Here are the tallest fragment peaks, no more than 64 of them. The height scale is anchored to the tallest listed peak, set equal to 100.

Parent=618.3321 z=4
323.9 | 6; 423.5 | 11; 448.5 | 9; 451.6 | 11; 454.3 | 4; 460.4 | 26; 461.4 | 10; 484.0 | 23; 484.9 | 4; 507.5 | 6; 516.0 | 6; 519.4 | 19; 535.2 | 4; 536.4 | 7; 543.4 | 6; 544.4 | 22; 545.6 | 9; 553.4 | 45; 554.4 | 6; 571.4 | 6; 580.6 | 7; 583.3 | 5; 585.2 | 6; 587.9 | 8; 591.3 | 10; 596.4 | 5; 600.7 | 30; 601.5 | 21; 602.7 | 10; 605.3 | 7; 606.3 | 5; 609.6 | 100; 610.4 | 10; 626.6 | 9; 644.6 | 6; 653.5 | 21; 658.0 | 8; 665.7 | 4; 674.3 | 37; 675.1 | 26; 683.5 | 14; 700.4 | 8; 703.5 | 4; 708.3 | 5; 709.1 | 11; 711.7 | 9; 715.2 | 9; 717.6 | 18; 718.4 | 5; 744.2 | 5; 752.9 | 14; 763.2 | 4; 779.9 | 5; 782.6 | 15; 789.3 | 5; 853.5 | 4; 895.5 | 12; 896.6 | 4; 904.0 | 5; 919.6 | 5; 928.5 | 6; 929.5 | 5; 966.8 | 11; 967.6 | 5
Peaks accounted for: {"423.5": "y3", "536.4": "y4", "919.6": "y8", "460.4": "y8^2", "553.4": "y10^2", "653.5": "y12^2", "717.6": "y13^2", "752.9": "y14^2", "626.6": "b7", "782.6": "b9", "966.8": "b11", "519.4": "b12^2 or y4-NH3", "683.5": "b8 or b15^2", "967.6": "b11 iso1"}
Leading candidate: IGVGEAVGVIAAQSIGEPGTQLTM[+15.9949]R
Estimated confidence: near certain, 99%
Molecular formula: C105H180N30O36S
Calculated mass: 2469.2897 Da
Mass error: +3.9 ppm
Matched intensity: 29%
Backbone bonds with an ion: 9 of 24
Measured neutral mass: 2469.299 Da

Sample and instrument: Species in the dataset: Bathymodiolus thermophilus and Bathymodiolus azoricus. Sample details: material: gill tissue. The digest was prepared with trypsin. Low-resolution MS/MS; allow 0.5 m/z on fragment masses.